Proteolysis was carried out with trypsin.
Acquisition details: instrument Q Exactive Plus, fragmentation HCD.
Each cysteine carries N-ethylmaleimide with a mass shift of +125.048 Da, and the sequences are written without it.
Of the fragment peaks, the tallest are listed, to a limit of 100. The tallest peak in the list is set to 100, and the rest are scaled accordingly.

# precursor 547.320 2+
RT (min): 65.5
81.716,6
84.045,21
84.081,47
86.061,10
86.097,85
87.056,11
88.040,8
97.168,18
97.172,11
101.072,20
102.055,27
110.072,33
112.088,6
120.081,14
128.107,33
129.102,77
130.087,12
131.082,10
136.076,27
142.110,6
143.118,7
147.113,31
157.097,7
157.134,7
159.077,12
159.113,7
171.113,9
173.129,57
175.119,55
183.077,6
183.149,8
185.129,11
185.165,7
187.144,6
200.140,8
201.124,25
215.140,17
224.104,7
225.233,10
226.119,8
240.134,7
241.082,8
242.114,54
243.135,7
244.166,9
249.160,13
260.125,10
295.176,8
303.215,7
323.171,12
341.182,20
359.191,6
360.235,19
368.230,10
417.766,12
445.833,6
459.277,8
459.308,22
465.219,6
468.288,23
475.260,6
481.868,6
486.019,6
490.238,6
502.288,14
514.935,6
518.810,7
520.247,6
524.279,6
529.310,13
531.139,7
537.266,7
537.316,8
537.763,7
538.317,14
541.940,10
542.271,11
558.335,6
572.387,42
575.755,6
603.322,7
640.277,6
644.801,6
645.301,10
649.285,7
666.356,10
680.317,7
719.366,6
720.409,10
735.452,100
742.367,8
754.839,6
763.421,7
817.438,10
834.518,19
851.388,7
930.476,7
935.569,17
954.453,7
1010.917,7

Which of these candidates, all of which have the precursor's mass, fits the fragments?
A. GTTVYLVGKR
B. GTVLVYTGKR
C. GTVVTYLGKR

Chosen: A (GTTVYLVGKR). b and y ions matched: 15 for A, 7 for B and 7 for C.

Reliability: 0.99
Identified fragments: 84.081 = imm(K-NH3) | 86.097 = imm(L/I) | 112.088 = imm(R-NH3) | 131.082 = a2 | 136.076 = imm(Y) | 159.077 = b2 | 175.119 = y1 | 242.114 = b3-H2O | 260.125 = b3 | 303.215 = y2 | 341.182 = b4-H2O | 359.191 = b4 | 360.235 = y3 | 368.230 = y6++ | 417.766 = y7++ | 459.277 = y8-H2O++ | 459.308 = y4 | 468.288 = y8++ | 518.810 = y9++ | 538.317 = p-H2O++ | 572.387 = y5 | 735.452 = y6 | 834.518 = y7 | 935.569 = y8